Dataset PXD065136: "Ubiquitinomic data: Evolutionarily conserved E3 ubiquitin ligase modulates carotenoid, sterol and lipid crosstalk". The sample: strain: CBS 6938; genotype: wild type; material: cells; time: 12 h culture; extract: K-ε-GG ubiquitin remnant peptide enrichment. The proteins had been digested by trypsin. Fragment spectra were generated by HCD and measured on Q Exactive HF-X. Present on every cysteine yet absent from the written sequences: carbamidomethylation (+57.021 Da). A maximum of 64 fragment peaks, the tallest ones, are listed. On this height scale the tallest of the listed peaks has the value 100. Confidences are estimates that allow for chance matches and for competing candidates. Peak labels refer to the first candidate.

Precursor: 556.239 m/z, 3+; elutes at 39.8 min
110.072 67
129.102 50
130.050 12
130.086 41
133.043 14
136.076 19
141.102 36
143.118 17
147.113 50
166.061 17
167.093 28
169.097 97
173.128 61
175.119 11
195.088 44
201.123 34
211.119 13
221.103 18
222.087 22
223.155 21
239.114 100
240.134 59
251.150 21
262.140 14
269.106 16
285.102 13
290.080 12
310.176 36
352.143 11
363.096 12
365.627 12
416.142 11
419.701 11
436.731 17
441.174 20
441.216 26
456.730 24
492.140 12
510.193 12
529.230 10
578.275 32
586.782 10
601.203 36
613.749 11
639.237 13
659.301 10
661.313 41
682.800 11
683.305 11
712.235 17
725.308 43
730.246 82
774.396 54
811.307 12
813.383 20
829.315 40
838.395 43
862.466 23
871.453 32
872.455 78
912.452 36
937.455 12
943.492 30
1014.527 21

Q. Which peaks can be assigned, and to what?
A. y1 +K = 147.113, y2 +Y = 310.176, y3 +M = 441.216, y4 +H = 578.275, y5 +M[+15.9949] = 725.308, y6 +I = 838.395, y6++ = 419.701, y7 +V = 937.455, b2 +TH = 239.114, b4 +SD = 441.174, b5 +C = 601.203, b6 +E = 730.246, b6++ = 365.627, b7 +V = 829.315, b10++ +IM[+15.9949]H = 613.749, y1-H2O = 129.102, y1-NH3 = 130.086, y5-CH4SO = 661.313, y6-CH4SO = 774.396, b2-H2O = 221.103, b6-H2O = 712.235, b7-H2O = 811.307, a2 = 211.119, int(HM) = 269.106, int(M[+15.9949]H) = 285.102, int(CE) = 290.080, int(SDC) = 363.096, int(M[+15.9949]HM) = 416.142, int(SDCE) = 492.140, imm. H = 110.072, imm. C(cam) = 133.043, imm. Y = 136.076

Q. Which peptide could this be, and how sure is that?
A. THSDCEVIM[+15.9949]HMYK (99%)

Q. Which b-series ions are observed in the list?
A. b2, b4, b5, b6, b7 and b10.

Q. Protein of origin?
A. asparagine synthase (glutamine-hydrolyzing) (A0A0F7SJB0), residues 96 to 108.

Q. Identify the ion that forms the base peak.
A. m/z 239.114, ion b2, the first 2 residues (TH), charge 1+.

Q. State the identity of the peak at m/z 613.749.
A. Peak at m/z 613.749, assigned b10++: the first 10 residues (THSDCEVIMH), charge 2+.